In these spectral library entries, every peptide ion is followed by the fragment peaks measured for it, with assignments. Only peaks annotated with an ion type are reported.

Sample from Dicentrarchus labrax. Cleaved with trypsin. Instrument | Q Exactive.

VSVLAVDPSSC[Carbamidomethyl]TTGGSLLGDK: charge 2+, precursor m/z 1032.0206
147.113	71	y1
185.129	142	int. LA
268.165	328	b3-H2O
282.181	135	int. SVL-H2O
284.197	98	int. VLA
286.176	176	b3
300.192	178	int. SVL
371.228	208	int. SVLA
452.285	256	b5-H2O
470.298	106	b5
746.402	131	y8
948.496	124	y10
1108.518	104	y11
1282.593	126	y13
1379.648	999	y14
1494.671	226	y15
1664.780	186	y17
Match confidence: 0.99

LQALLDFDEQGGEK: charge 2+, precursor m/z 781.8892
120.081	126	Imm-F
129.102	132	y1-H2O
130.086	70	y1-NH3
147.113	91	y1
157.134	81	int. AL-CO
185.128	97	int. AL
199.181	42	int. LL-CO
200.103	88	int. QA
214.155	61	a2
225.123	220	b2-NH3
227.175	46	int. LL
242.150	999	b2
295.177	47	b3-H2O
296.160	85	b3-NH3
298.212	58	int. ALL
313.187	867	b3
333.177	44	y3
390.198	216	y4
398.275	97	a4
409.244	45	b4-NH3
426.271	138	b4
500.246	32	y5-H2O
501.228	77	y5-NH3
507.172	34	int. DFDE
518.257	120	y5
629.288	63	y6-H2O
647.299	190	y6
716.340	36	y13-H2O 2+
762.324	182	y7
909.393	335	y8
1007.398	34	y9-NH3
1024.420	612	y9
1137.505	442	y10
1250.588	212	y11
1321.626	363	y12
Match confidence: 0.99

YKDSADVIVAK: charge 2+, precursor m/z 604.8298
84.081	244	Imm-K-NH3
86.097	55	Imm-L/I
101.108	14	Imm-K
129.102	999	y1-H2O
130.086	60	y1-NH3
136.076	165	Imm-Y
147.113	126	y1
200.139	16	y2-H2O
201.123	12	y2-NH3
218.150	72	y2
275.139	34	b2-NH3
292.165	73	b2
317.218	79	y3
373.172	27	int. SADV
389.130	36	int. DSAD
399.223	15	int. ADVI
407.193	33	b3
430.302	31	y4
523.298	49	y10 2+
529.370	22	y5
644.400	17	y6
779.356	37	b7
802.463	58	y8
892.435	13	b8
899.481	18	y9-H2O
917.493	135	y9
1045.582	12	y10
Match confidence: 0.99

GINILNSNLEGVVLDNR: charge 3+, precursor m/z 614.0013
143.118	564	a2
158.092	123	y1-NH3
171.113	289	b2
175.119	303	y1
185.165	407	int. VL-CO
200.139	293	int. IN-CO
202.082	192	int. NS
213.160	74	int. VL
215.139	57	int. LE-CO
225.123	68	int. LE-H2O
228.135	231	int. IN
243.134	126	int. LE
272.135	201	y2-NH3
285.156	489	b3
289.162	987	y2
315.166	63	int. LNS
341.220	66	int. INI
370.245	165	a4
387.163	67	y3-NH3
398.240	190	b4
404.189	284	y3
429.209	67	int. LNSN
500.246	54	y4-NH3
511.324	106	b5
517.273	730	y4
616.341	999	y5
715.408	114	y6
755.410	51	y7-NH3
772.431	765	y7
883.461	65	y8-H2O
901.474	371	y8
1014.559	92	y9
Match confidence: 0.99

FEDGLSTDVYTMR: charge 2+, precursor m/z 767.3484
120.081	999	Imm-F
136.076	72	Imm-Y
175.119	98	y1
227.066	24	int. ED-H2O
245.076	24	int. ED
249.123	479	a2
258.145	49	int. GLS
277.118	246	b2
284.088	31	int. EDG-H2O
286.139	93	int. DGL
289.132	25	y2-NH3
302.098	65	int. EDG
304.114	22	int. STD
306.159	36	y2
390.180	25	y3-NH3
392.145	88	b3
407.207	84	y3
415.184	22	int. EDGL
449.166	76	b4
553.243	23	y4-NH3
570.270	167	y4
669.338	366	y5
784.365	153	y6
885.413	290	y7
954.433	40	y8-H2O
972.445	849	y8
1085.529	106	y9
1142.550	199	y10
1239.565	29	y11-H2O
1257.578	359	y11
1386.615	21	y12
Match confidence: 0.99